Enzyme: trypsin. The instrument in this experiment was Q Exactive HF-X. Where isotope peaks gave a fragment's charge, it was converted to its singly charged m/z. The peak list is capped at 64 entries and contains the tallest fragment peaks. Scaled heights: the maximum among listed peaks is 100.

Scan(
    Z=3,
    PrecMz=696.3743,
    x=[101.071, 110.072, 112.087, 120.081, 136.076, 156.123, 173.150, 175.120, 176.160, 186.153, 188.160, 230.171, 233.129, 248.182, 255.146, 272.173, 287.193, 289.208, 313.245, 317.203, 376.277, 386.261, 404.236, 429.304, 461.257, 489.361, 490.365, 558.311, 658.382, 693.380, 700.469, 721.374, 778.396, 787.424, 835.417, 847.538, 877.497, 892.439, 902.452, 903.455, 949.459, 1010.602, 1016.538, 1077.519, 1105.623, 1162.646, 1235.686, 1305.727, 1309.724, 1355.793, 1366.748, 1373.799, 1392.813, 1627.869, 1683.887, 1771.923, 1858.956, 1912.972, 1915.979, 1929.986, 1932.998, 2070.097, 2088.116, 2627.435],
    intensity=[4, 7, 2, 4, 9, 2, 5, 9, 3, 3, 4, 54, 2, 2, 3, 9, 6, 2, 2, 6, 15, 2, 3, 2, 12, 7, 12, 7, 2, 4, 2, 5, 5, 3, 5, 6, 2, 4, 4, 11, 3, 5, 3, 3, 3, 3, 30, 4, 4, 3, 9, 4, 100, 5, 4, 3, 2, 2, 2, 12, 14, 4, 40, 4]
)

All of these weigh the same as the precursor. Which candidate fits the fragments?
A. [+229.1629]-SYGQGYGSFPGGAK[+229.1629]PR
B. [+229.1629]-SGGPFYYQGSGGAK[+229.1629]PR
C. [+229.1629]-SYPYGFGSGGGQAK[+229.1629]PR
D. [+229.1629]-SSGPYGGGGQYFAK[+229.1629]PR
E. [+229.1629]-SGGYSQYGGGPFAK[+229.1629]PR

(D)
b and y ions that find a matching peak: 5 for A, 5 for B, 5 for C, 18 for D and 6 for E.

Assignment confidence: almost certain
Peaks accounted for: 175.120 (y1 +R); 272.173 (y2 +P); 700.469 (y4 +AK[+229.1629]); 847.538 (y5 +F); 1010.602 (y6 +Y); 1309.724 (y10); 1366.748 (y11 +G); 1683.887 (y14 +GPY); 317.203 (b1 +[+229.1629]-S); 404.236 (b2 +S); 461.257 (b3 +G); 558.311 (b4 +P); 721.374 (b5 +Y); 778.396 (b6 +G); 835.417 (b7 +G); 892.439 (b8 +G); 949.459 (b9 +G); 1077.519 (b10 +Q); 255.146 (y2-NH3); 1235.686 (y9-NH3); 289.208 (a1); 693.380 (a5); 101.071 (imm(Q)); 112.087 (imm(R-NH3)); 120.081 (imm(F)); 136.076 (imm(Y)); 230.171 (whole tag)